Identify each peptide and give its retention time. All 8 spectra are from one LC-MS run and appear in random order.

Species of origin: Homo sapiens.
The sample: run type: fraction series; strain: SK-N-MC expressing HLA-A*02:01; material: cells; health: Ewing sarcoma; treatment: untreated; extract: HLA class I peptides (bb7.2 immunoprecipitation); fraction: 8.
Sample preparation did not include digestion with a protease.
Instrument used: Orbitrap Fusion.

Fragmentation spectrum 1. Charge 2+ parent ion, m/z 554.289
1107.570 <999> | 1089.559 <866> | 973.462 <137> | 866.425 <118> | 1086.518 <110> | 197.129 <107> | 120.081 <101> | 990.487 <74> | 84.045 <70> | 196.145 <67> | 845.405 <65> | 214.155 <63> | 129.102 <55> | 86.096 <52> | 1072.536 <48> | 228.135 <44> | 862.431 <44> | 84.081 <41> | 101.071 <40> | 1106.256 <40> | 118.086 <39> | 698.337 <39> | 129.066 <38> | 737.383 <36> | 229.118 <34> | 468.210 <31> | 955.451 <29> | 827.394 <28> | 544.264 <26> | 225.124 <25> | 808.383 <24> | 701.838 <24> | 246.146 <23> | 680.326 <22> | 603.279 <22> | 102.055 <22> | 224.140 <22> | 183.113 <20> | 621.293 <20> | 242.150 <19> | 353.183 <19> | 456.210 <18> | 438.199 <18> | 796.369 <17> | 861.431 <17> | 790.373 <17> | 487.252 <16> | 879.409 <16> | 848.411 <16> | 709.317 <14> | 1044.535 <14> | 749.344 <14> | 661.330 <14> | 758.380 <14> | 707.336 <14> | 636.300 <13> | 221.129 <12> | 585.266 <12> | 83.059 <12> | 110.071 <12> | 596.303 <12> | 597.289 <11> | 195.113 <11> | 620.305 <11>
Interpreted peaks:
1107.57,precursor+
973.46,b8-NH3+
866.43,y7+
120.08,imm. F
990.49,b8+
84.05,imm. E-H2O
845.41,b7-NH3+
214.16,a2+
86.10,imm. L/I
228.14,y2-H2O+
862.43,b7+
84.08,imm. K-NH3
101.07,a1+
118.09,y1+
698.34,b6-NH3+
737.38,y6+
229.12,y2-NH3+
468.21,b4-H2O+
225.12,b2-NH3+
246.15,y2+
102.06,imm. E
224.14,b2-H2O+
242.15,b2+
353.18,b3-H2O+
848.41,y7-H2O+
596.30,b5-H2O+
597.29,b5-NH3+
Matches: {"QIEDKTFQV": "99%"}
RT (min): 50.2

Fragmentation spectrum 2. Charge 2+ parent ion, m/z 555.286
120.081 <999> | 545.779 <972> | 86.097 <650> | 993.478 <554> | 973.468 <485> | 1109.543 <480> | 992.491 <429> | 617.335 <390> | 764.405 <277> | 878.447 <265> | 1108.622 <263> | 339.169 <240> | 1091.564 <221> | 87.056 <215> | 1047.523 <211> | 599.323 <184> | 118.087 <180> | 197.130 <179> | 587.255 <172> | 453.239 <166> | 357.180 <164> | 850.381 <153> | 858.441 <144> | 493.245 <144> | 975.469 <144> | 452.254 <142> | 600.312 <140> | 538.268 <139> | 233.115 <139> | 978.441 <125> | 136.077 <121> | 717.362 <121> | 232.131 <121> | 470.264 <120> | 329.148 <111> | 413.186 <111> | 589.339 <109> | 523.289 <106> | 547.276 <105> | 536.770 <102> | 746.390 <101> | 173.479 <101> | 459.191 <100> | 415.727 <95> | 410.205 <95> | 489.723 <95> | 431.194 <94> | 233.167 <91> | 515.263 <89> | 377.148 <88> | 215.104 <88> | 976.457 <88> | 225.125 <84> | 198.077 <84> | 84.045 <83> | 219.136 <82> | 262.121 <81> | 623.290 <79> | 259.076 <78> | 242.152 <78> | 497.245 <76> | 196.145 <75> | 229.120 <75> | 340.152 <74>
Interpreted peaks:
120.08,imm. F
86.10,imm. L/I
992.49,b8+
617.34,b5+
764.41,b6+
878.45,b7+
339.17,b3-H2O+
87.06,imm. N
599.32,b5-H2O+
118.09,y1+
453.24,b4-NH3+
357.18,b3+
493.25,y4+
975.47,b8-NH3+
452.25,b4-H2O+
600.31,b5-NH3+
232.13,y2+
470.26,b4+
329.15,y3-NH3+
589.34,a5+
746.39,b6-H2O+
215.10,y2-NH3+
225.13,b2-NH3+
84.05,imm. Q-NH3
262.12,FN internal
623.29,y5-NH3+
242.15,b2+
229.12,LD internal
340.15,b3-NH3+
Matches: {"QLDLFFNNV": "99%"}
RT (min): 105.3

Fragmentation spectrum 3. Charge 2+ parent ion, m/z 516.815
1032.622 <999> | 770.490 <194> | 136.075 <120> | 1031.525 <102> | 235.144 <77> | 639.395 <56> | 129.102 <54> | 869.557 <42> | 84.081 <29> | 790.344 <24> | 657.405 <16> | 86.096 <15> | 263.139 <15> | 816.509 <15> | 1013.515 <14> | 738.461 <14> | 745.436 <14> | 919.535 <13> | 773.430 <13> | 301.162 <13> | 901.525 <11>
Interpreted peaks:
1032.62,precursor+
770.49,y7+
136.08,imm. Y
235.14,a2+
869.56,y8+
84.08,imm. K-NH3
86.10,imm. L/I
263.14,b2+
745.44,a7+
773.43,b7+
301.16,GSR internal
901.53,b8+
Matches: {"YVGSRPIKL": "99%"}
RT (min): 39.2

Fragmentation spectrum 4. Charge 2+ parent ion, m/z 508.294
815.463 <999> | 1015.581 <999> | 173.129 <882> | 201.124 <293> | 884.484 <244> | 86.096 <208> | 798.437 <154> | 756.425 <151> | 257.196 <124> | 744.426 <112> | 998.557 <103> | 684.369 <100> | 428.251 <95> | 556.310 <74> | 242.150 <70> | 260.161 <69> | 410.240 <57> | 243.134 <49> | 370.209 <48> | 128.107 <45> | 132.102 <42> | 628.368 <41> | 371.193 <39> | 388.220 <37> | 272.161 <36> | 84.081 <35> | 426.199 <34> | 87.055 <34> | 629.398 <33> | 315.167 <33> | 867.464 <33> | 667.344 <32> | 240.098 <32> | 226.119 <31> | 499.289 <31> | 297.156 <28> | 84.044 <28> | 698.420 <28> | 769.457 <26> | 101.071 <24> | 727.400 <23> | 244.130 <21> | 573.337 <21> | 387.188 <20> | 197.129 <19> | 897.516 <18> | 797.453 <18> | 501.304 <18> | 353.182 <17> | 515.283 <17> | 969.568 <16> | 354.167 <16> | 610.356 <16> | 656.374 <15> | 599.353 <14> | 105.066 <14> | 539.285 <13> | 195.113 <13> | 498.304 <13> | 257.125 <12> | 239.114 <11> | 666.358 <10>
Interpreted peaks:
815.46,y7+
1015.58,precursor+
173.13,a2+
201.12,b2+
884.48,b8+
86.10,imm. L/I
798.44,y7-NH3+
756.43,b7+
744.43,y6+
428.25,IADK internal
242.15,y2-H2O+
260.16,y2+
243.13,y2-NH3+
370.21,y3-H2O+
132.10,y1+
628.37,b6+
371.19,y3-NH3+
388.22,y3+
272.16,b3+
84.08,imm. K-NH3
629.40,y5+
315.17,ADK internal
867.46,b8-NH3+
499.29,precursor-H2O++
84.04,imm. Q-NH3
101.07,imm. Q
727.40,y6-NH3+
244.13,DK internal
387.19,b4+
797.45,y7-H2O+
501.30,y4+
515.28,b5+
610.36,b6-H2O+
257.13,QQ internal
Matches: {"SIADKIQQI": "99%"}
Probably co-isolated: RIIDTVAQV (2+), giving b4+ 498.30, b5+ 599.35, b6+ 698.42, b7+ 769.46, b8+ 897.52
RT (min): 57.1

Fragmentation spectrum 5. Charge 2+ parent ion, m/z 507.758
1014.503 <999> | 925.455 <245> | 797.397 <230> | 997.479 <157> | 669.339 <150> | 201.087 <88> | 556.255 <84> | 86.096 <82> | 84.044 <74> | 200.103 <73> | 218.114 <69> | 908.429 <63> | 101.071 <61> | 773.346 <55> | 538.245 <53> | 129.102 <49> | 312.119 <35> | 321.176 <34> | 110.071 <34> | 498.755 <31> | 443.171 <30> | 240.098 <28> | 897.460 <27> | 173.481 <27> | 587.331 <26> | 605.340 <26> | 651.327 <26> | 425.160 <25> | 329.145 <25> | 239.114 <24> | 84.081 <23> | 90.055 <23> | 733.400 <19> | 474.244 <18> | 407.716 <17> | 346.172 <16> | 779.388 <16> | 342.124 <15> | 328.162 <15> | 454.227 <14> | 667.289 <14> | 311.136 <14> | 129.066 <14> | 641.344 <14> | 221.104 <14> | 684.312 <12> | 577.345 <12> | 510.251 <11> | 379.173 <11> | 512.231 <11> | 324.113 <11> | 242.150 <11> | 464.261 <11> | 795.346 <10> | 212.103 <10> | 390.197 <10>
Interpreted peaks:
1014.50,precursor+
925.46,b8+
797.40,b7+
669.34,b6+
201.09,y2-NH3+
556.26,b5+
86.10,imm. L/I
84.04,imm. Q-NH3
200.10,y2-H2O+
218.11,y2+
908.43,b8-NH3+
101.07,imm. Q
538.25,b5-H2O+
110.07,imm. H
498.76,precursor-H2O++
443.17,b4+
897.46,a8+
605.34,b6-CH4SO+
651.33,b6-H2O+
425.16,b4-H2O+
329.15,y3-NH3+
239.11,HT internal
90.06,y1+
733.40,b7-CH4SO+
346.17,y3+
779.39,b7-H2O+
342.12,b3+
328.16,y3-H2O+
454.23,b8-H2O++
641.34,a6+
221.10,HT-H2O internal
379.17,b4-CH4SO+
324.11,b3-H2O+
242.15,LQ internal
390.20,b7-H2O++
Matches: {"GM(+15.99)HTLLQQA": "99%"}
RT (min): 36.7

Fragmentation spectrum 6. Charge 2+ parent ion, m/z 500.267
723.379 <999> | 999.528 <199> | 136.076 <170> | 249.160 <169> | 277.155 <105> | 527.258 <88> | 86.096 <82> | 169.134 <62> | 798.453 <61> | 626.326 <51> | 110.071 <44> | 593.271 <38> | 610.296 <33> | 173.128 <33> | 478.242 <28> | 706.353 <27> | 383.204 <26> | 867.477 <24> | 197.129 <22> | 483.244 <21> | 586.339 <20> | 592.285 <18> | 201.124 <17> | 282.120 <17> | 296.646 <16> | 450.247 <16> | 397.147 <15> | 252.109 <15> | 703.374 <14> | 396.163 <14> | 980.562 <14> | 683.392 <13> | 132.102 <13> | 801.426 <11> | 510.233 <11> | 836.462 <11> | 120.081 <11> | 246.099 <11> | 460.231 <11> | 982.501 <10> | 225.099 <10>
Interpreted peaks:
723.38,y7+
999.53,precursor+
136.08,imm. Y
249.16,a2+
277.16,b2+
527.26,y5+
86.10,imm. L/I
169.13,PV-CO internal
626.33,y6+
110.07,imm. H
478.24,PVGSH internal
706.35,y7-NH3+
383.20,y3+
197.13,PV internal
592.29,PVGSHN internal
282.12,GSH internal
252.11,HN internal
396.16,GSHN internal
132.10,y1+
510.23,y5-NH3+
836.46,y8+
225.10,SH internal
Matches: {"YLPVGSHNL": "99%"}
RT (min): 49.2

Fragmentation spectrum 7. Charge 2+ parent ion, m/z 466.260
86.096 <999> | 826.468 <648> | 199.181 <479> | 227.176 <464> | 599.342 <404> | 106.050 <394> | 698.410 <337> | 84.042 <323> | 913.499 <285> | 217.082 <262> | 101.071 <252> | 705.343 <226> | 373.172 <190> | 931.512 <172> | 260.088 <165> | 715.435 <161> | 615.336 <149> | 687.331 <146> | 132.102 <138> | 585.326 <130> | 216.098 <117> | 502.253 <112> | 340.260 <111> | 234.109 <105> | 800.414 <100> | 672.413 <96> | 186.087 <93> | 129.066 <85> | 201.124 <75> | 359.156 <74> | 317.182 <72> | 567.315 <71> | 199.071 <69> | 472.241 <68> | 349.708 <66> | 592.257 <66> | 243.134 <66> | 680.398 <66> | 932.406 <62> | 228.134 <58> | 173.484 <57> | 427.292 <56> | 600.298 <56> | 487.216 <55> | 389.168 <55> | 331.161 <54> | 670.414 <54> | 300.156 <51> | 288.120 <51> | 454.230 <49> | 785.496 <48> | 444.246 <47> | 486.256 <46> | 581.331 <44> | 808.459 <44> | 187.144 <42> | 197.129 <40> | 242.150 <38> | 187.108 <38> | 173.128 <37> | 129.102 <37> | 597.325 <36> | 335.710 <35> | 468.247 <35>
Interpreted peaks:
86.10,imm. L/I
826.47,b8+
199.18,a2+
227.18,b2+
599.34,b6+
106.05,y1+
698.41,b7+
217.08,y2-NH3+
101.07,imm. Q
705.34,y7+
373.17,LSGD internal
931.51,precursor+
260.09,SGD internal
687.33,y7-H2O+
216.10,y2-H2O+
340.26,b3+
234.11,y2+
800.41,y8-H2O+
201.12,LS internal
359.16,SGDV internal
592.26,y6+
680.40,b7-H2O+
228.13,VQ internal
427.29,b4+
487.22,y5-H2O+
670.41,a7+
581.33,b6-H2O+
808.46,b8-H2O+
173.13,LS-CO internal
Matches: {"LLLSGDVQS": "99%"}
RT (min): 64.3

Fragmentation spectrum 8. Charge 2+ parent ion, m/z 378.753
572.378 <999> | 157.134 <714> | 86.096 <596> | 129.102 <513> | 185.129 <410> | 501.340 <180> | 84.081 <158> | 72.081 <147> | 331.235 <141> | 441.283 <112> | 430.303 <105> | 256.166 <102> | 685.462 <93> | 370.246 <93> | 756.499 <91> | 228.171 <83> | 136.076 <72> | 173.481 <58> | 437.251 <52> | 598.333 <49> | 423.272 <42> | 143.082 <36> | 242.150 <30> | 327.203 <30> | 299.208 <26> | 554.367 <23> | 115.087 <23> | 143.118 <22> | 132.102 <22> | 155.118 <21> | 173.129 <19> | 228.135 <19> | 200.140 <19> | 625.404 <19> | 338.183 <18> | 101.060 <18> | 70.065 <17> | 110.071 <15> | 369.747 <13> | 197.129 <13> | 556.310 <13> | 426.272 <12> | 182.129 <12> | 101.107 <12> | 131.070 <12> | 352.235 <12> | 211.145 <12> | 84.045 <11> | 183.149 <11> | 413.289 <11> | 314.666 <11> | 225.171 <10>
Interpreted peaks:
572.38,y6+
157.13,a2+
86.10,imm. L/I
185.13,b2+
501.34,y5+
84.08,imm. K-NH3
72.08,imm. V
331.24,y3+
430.30,y4+
256.17,b3+
685.46,y7+
370.25,AAVK internal
756.50,precursor+
228.17,a3+
143.08,AA internal
242.15,AAV internal
327.20,b4+
299.21,a4+
554.37,b6+
115.09,AA-CO internal
132.10,y1+
200.14,KA internal
625.40,b7+
369.75,precursor-H2O++
426.27,b5+
101.11,imm. K
Matches: {"ALAAVKAL": "99%"}
RT (min): 47.8